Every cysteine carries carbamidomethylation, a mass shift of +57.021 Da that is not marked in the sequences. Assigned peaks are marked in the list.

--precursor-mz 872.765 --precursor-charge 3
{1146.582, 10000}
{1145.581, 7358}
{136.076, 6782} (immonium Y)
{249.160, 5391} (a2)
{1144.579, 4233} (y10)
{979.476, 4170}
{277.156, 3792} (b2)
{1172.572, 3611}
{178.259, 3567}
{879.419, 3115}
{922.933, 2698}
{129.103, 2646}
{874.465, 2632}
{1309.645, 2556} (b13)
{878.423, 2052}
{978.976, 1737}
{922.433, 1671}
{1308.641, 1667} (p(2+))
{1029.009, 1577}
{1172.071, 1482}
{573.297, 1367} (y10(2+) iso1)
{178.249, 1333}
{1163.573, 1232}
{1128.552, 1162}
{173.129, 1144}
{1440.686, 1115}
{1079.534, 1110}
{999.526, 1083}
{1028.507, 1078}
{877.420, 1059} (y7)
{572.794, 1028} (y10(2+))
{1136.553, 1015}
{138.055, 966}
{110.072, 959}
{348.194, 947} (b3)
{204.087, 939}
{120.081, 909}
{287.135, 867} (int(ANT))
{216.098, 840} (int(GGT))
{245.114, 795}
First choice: LYANTVLSGGTTMYPGIADRMQKE
ID confidence: 60%
Other candidates: none found
Precursor neutral mass: 2615.273 Da

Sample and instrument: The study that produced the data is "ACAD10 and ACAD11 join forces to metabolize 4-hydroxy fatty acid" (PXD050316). Species sampled: Homo sapiens. Sample details: material: cell lysate affinity pull-down; extract: anti-HA pull-down. Protease: Glu-C. Mass spectrometer Orbitrap Fusion Lumos, fragmentation HCD.